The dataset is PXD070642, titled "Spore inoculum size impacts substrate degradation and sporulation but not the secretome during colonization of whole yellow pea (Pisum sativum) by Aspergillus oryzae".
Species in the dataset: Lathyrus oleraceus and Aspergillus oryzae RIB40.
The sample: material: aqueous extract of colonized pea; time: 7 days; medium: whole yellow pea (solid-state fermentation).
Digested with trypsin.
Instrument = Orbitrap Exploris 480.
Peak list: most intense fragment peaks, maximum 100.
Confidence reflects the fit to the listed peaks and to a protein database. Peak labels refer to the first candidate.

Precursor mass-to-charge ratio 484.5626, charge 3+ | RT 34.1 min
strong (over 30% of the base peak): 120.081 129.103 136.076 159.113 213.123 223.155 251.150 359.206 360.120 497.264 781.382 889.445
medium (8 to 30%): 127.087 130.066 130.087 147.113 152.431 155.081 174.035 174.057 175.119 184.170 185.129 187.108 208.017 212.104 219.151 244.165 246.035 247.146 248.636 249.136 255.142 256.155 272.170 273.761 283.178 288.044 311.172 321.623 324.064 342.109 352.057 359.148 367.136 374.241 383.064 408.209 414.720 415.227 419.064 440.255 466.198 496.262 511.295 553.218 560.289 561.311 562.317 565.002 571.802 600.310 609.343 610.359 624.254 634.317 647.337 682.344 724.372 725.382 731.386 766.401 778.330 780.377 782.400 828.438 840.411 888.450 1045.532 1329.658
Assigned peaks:
imm(Y) 136.076
y1-H2O 129.103
y7²⁺ 414.720
y1 147.113
y7 828.438
y1-NH3 130.087
b3 367.136
y6 731.386
b5 624.254
y10³⁺ 408.209
y4 511.295
b4 553.218
b7 778.330
y4²⁺ 256.155
y3 374.241
Proposed sequence: DNHWAPGYHNIK
Conf.: 99%
Could also be: none close
Error: -5.7 ppm; Share of listed intensity explained: 23%; Cleavages seen: 9 of 11; Protein match: Beta-cyclopiazonate dehydrogenase (cpaO, Q2UG11); Species: Aspergillus oryzae; Precursor neutral mass: 1450.666 Da; Stretches of unproven order: D1-N2, N10-I11